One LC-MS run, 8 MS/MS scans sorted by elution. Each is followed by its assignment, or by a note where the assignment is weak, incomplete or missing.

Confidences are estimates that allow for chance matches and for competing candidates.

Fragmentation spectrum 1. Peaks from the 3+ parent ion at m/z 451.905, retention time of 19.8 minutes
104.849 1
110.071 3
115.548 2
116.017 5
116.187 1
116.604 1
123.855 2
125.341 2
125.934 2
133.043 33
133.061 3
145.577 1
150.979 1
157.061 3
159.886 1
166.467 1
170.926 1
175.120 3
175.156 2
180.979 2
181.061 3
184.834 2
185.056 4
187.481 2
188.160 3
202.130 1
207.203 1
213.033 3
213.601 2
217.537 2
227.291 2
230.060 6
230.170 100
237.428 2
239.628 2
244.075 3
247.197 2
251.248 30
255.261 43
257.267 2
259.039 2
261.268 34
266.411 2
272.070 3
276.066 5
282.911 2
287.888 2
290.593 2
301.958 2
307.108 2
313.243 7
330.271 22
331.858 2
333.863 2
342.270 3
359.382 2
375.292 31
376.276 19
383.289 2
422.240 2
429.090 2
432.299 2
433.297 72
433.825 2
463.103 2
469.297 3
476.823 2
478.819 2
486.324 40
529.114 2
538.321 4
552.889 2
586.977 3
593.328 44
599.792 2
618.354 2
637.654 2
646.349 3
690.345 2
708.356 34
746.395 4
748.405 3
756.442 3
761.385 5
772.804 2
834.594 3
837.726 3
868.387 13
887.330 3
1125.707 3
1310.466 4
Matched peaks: 376.276 -> y(1) +K(tmt), 433.297 -> y(2) +G, 593.328 -> y(3) +C(cam), 708.356 -> y(4) +D, 868.387 -> y(5) +C(cam), 486.324 -> b(2) +K(tmt)Q, 646.349 -> b(3) +C(cam), 761.385 -> b(4) +D, 690.345 -> y(4)-H2O, 469.297 -> b(2)-NH3, 330.271 -> a(1), 618.354 -> a(3), 133.043 -> C(cam) immonium, 230.170 -> whole tag
Top candidate: K(tmt)QC(cam)DC(cam)GK(tmt) 0.80
Neutral mass: 1352.693 Da

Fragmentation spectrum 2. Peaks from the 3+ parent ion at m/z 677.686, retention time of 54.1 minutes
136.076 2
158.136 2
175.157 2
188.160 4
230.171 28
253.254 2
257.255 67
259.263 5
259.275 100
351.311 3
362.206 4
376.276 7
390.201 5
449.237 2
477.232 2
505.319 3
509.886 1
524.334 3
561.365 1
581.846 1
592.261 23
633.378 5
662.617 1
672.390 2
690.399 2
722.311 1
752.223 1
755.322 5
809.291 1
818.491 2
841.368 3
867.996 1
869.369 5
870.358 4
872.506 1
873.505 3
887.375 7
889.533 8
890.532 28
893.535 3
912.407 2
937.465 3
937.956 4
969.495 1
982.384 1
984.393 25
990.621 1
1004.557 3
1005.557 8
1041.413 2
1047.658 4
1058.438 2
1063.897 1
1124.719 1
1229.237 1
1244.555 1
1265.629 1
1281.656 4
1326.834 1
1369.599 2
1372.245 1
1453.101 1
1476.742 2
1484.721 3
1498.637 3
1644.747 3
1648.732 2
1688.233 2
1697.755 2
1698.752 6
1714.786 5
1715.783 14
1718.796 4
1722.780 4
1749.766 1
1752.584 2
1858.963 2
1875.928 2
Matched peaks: 376.276 -> y(1) +K(tmt), 505.319 -> y(2) +E, 633.378 -> y(3) +Q, 1047.658 -> y(5) +GK(tmt), 524.334 -> y(5)++, 581.846 -> y(6)++ +N(deam), 390.201 -> b(1) +(tmt)-C(cam), 477.232 -> b(2) +S, 592.261 -> b(3) +D, 755.322 -> b(4) +Y, 869.369 -> b(5) +N, 984.393 -> b(6) +N(deam), 1041.413 -> b(7) +G, 362.206 -> a(1), 449.237 -> a(2), 841.368 -> a(5), 672.390 -> int. GK(tmt)QE, 136.076 -> Y immonium, 230.171 -> whole tag
Top candidate: (tmt)-C(cam)SDYNN(deam)GK(tmt)QEK(tmt) 0.99
Modified residues: a TMT 6/10/11-plex tag on the N-terminus, carbamidomethylation on C1, deamidation on N6, a TMT 6/10/11-plex tag on K8 and a TMT 6/10/11-plex tag on K11
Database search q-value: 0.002
From protein: Uncharacterized protein (MGAL_10B025067, A0A8B6BE56)
Species: Mytilus galloprovincialis
Neutral mass: 2030.036 Da
Order not fixed by the main ion series: none

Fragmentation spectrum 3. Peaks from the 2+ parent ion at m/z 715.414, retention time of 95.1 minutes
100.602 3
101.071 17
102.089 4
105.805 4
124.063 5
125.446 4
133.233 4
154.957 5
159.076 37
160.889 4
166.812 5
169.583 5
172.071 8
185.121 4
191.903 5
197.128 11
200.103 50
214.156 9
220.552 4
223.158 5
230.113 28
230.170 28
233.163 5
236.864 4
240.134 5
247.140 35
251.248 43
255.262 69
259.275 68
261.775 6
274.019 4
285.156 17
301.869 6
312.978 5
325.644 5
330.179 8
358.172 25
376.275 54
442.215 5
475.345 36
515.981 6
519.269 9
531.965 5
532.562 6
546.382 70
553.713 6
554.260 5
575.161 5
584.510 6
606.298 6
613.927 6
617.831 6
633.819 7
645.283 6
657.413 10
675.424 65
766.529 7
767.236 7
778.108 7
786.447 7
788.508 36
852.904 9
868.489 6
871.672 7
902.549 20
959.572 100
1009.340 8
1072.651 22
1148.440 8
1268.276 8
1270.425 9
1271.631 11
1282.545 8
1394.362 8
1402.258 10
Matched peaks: 376.275 -> y(1) +K(tmt), 475.345 -> y(2) +V, 546.382 -> y(3) +A, 675.424 -> y(4) +E, 788.508 -> y(5) +I, 902.549 -> y(6) +N, 959.572 -> y(7) +G, 1072.651 -> y(8) +I, 159.076 -> b(2) +SA, 230.113 -> b(3) +A, 358.172 -> b(4) +Q, 657.413 -> y(4)-H2O, 330.179 -> a(4), 172.071 -> int. GN, 200.103 -> int. AQ, 285.156 -> int. IGN, 101.071 -> Q immonium, 230.170 -> whole tag
Top candidate: SAAQIGNIEAVK(tmt) 0.99
Modified residues: a TMT 6/10/11-plex tag on K12
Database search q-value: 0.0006
From protein: phenylalanine 4-monooxygenase (MGAL_10B034355, A0A8B6G0G5)
Species: Mytilus galloprovincialis
Neutral mass: 1428.813 Da
Order not fixed by the main ion series: S1-A2

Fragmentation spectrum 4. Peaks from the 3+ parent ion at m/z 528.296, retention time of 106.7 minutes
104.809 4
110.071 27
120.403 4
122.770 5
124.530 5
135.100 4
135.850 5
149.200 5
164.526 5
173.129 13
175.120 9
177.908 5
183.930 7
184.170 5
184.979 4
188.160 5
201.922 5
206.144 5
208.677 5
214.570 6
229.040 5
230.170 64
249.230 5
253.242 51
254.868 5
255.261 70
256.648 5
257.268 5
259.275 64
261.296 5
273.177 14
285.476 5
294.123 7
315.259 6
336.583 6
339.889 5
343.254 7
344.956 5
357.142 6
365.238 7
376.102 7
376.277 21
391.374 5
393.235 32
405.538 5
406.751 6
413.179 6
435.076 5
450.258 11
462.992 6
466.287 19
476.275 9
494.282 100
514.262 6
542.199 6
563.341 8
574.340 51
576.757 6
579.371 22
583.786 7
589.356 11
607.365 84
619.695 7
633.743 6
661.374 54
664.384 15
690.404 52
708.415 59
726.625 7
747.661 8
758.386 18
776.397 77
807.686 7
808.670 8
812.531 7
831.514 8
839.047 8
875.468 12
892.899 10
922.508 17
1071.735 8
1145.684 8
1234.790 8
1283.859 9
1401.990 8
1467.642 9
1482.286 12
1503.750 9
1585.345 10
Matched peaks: 376.277 -> y(1) +K(tmt), 574.340 -> y(3) +DT(-h2o), 661.374 -> y(4) +S, 776.397 -> y(5) +D, 875.468 -> y(6) +V, 393.235 -> b(1) +(tmt)-Y, 494.282 -> b(2) +T, 607.365 -> b(3) +I, 708.415 -> b(4) +T, 922.508 -> b(6) +VD, 758.386 -> y(5)-H2O, 476.275 -> b(2)-H2O, 589.356 -> b(3)-H2O, 690.404 -> b(4)-H2O, 365.238 -> a(1), 466.287 -> a(2), 579.371 -> a(3), 230.170 -> whole tag
Top candidate: (tmt)-YTITVDSDT(-h2o)K(tmt) 0.60; (tmt)-YTITVDS(-h2o)DTK(tmt) 0.15; (tmt)-YTITVDSD(-h2o)TK(tmt) 0.15
From protein: Uncharacterized protein (MGAL_10B077548, A0A8B6G9E9)
Species: Mytilus galloprovincialis
Neutral mass: 1581.866 Da

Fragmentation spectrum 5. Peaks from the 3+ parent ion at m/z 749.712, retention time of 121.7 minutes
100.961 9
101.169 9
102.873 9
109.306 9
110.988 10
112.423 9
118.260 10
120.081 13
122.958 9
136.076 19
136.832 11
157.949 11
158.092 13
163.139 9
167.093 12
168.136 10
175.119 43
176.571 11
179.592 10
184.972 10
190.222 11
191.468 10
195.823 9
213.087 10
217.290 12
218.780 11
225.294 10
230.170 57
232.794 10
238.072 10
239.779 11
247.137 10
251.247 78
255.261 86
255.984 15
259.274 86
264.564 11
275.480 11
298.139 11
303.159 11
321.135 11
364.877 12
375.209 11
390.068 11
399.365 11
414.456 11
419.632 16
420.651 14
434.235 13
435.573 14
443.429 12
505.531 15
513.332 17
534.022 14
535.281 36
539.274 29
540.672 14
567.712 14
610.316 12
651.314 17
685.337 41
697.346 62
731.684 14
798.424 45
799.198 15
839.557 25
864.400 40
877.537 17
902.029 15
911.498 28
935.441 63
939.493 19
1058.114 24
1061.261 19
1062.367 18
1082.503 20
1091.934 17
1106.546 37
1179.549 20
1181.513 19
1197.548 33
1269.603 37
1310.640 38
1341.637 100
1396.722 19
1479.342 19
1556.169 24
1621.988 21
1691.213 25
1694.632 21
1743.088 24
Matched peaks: 175.119 -> y(1) +R, 434.235 -> y(4) +TTG, 535.281 -> y(5) +T, 864.400 -> y(8) +DVD, 935.441 -> y(9) +A, 1082.503 -> y(10) +F, 539.274 -> b(2) +(tmt)-DH(cam), 610.316 -> b(3) +A, 697.346 -> b(4) +S, 158.092 -> y(1)-NH3, 120.081 -> F immonium, 230.170 -> whole tag
Top candidate: (tmt)-DH(cam)ASIQINFADVDTTTGR 0.70
Neutral mass: 2246.114 Da

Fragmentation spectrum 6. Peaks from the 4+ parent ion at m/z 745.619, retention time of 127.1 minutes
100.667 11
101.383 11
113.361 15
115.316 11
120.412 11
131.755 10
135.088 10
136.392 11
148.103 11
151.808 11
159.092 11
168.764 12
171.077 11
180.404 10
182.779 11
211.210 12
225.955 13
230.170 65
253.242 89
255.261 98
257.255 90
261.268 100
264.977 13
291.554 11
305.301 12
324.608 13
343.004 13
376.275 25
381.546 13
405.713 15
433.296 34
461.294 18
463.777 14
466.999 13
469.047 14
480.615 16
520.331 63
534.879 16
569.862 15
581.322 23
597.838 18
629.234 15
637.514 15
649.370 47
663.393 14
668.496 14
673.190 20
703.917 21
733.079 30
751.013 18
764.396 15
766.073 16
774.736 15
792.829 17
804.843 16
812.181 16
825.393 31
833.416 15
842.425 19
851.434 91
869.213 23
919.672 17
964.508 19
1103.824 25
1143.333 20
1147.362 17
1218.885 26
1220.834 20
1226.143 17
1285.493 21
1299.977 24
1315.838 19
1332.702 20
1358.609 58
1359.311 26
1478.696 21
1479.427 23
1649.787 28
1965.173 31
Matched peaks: 376.275 -> y(1) +K(tmt), 433.296 -> y(2) +G, 520.331 -> y(3) +S, 649.370 -> y(4) +E, 764.396 -> y(5) +D, 851.434 -> y(6) +S, 964.508 -> y(7) +L, 842.425 -> b(5), 1358.609 -> b(9), 833.416 -> y(6)-H2O, 581.322 -> b(3)-NH3, 825.393 -> b(5)-NH3, 159.092 -> W immonium, 230.170 -> whole tag
Top candidate: (tmt)-RPDEDWTNDC(cam)RDILLSDESGK(tmt) 0.90
Modified residues: a TMT 6/10/11-plex tag on the N-terminus, carbamidomethylation on C10 and a TMT 6/10/11-plex tag on K21
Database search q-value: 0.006
From protein: Uncharacterized protein (MGAL_10B046562, A0A8B6CGV3)
Species: Mytilus galloprovincialis
Neutral mass: 2978.447 Da
Cleavage: one end was not made by the enzyme
Order not fixed by the main ion series: R1-D5, W6-D9, C10-L14

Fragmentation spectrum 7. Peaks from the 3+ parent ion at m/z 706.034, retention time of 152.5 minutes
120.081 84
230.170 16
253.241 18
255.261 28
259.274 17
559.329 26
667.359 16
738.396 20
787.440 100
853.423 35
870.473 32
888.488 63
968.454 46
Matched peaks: 667.359 -> y(5), 738.396 -> y(6) +A, 853.423 -> y(7) +D, 968.454 -> y(8) +D, 559.329 -> b(3) +(tmt)-TVE, 787.440 -> b(5) +LD, 888.488 -> b(6) +T, 870.473 -> b(6)-H2O, 120.081 -> F immonium, 230.170 -> whole tag
Top candidate: (tmt)-TVELDTFLDDAAVQH(cam)R 0.35
Neutral mass: 2115.080 Da

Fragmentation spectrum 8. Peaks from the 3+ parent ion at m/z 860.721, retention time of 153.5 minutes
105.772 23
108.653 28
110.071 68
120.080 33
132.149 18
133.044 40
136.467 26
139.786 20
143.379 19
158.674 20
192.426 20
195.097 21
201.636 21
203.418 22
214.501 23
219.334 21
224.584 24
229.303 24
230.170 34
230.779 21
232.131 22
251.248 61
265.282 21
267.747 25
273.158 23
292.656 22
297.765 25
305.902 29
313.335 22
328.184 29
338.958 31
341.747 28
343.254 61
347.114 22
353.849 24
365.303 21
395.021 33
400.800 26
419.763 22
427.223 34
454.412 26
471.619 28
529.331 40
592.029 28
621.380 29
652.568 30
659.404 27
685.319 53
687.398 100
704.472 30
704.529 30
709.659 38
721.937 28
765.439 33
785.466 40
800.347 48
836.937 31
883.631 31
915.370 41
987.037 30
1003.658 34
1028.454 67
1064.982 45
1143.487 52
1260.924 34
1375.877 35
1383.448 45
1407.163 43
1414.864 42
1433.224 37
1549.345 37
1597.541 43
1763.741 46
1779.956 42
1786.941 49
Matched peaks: 685.319 -> y(6), 800.347 -> y(7) +D, 915.370 -> y(8) +D, 1028.454 -> y(9) +L, 1143.487 -> y(10) +N(deam), 343.254 -> b(1) +(tmt)-L, 529.331 -> b(2) +W, 687.398 -> b(4) +GT, 659.404 -> a(4), 110.071 -> H immonium, 120.080 -> F immonium, 133.044 -> C(cam) immonium, 230.170 -> whole tag
Top candidate: (tmt)-LWGTVC(cam)DDNFN(deam)LDDAHAAC(cam)R 0.80
Neutral mass: 2579.141 Da

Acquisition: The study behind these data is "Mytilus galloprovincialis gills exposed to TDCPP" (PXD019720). The sample comes from Mytilus galloprovincialis. Sample conditions: run type: fraction series; material: gills; mixed conditions: control, solvent control (acetone) and TDCPP 10 µg/L at 7 and 28 days; extract: high pH reversed-phase peptide fraction; fraction: fraction 3. The protease here was trypsin. The spectra were recorded on LTQ Orbitrap Elite.